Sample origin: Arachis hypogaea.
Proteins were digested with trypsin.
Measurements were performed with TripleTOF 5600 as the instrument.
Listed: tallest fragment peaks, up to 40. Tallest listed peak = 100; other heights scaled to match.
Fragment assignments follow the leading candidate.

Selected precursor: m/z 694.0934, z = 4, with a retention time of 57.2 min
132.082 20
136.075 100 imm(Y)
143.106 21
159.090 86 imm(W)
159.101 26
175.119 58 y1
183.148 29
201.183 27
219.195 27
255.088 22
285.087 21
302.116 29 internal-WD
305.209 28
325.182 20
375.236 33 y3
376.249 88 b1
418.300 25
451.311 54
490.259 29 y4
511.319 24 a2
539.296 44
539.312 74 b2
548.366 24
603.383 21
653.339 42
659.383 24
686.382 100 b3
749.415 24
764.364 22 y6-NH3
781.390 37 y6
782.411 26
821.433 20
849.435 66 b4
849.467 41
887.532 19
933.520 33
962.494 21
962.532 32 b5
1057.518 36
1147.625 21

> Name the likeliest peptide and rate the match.
(+304.21)-AYFYLWDEPLNFEQYDSLR [firm]

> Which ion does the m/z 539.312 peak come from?
You are looking at b2 at m/z 539.312, which corresponds to the first 2 residues (AY), charge 1+.